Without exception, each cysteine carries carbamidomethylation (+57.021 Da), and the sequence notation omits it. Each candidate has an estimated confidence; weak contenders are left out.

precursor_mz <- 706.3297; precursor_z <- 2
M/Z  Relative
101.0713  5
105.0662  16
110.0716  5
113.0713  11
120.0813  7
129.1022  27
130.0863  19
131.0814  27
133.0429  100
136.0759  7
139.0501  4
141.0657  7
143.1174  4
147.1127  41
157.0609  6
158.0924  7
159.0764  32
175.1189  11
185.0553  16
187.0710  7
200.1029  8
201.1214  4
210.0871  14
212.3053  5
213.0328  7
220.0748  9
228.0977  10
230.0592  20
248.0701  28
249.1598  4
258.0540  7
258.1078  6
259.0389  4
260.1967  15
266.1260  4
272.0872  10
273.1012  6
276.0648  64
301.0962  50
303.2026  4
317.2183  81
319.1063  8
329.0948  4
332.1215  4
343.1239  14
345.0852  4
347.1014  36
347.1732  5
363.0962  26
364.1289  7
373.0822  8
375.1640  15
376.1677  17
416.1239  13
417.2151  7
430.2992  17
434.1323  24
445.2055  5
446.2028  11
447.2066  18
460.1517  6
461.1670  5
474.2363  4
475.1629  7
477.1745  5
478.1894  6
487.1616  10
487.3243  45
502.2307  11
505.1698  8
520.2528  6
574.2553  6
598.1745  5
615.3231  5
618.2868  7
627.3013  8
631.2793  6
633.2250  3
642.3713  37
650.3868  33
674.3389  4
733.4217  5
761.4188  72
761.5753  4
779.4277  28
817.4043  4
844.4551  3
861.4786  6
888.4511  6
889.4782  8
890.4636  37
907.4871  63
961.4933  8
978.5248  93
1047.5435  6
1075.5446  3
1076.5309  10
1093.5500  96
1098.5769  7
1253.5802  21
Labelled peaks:
y1	147.1127
y2	260.1967
y3	317.2183
y4	430.2992
y5	487.3243
y6	650.3868
y7	779.4277
y8	907.4871
y9	978.5248
y10	1093.5500
y11	1253.5802
b2	159.0764
b3	319.1063
b4	434.1323
b5	505.1698
b6	633.2250
y1-H2O	129.1022
y1-NH3	130.0863
y7-H2O	761.4188
y8-H2O	889.4782
y8-NH3	890.4636
y9-NH3	961.4933
y10-H2O	1075.5446
y10-NH3	1076.5309
y11-H2O(2+)	618.2868
b2-H2O	141.0657
b3-H2O	301.0962
b4-H2O	416.1239
b5-H2O	487.1616
a2	131.0814
a5	477.1745
int(DA)	187.0710
int(AQ)	200.1029
int(SC-CO)	220.0748
int(SC-H2O)	230.0592
int(SC)	248.0701
int(QT[+27.9949])	258.1078
int(CD)	276.0648
int(SCD-H2O)	345.0852
int(CDA)	347.1014
int(SCD)	363.0962
int(CDAQ)	475.1629
int(QT[+27.9949]YG)	478.1894
immonium Q	101.0713
immonium C(cam)	133.0429
immonium Y	136.0759
Candidates, best first:
- ASCDAQT[+27.9949]YGIGLK (confidence 0.90)
Monoisotopic mass: 1410.6449 Da
Error: -0.1 ppm
Matched intensity: 75%
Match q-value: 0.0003
Precursor neutral mass: 1410.645 Da

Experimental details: Sample species: Mus musculus. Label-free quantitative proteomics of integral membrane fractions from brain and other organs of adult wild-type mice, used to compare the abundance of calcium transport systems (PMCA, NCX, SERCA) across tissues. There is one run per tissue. Sample conditions: genotype: wild type; material: heart; extract: integral membrane fraction (carbonate-extracted); time: adult. The proteins had been digested by trypsin.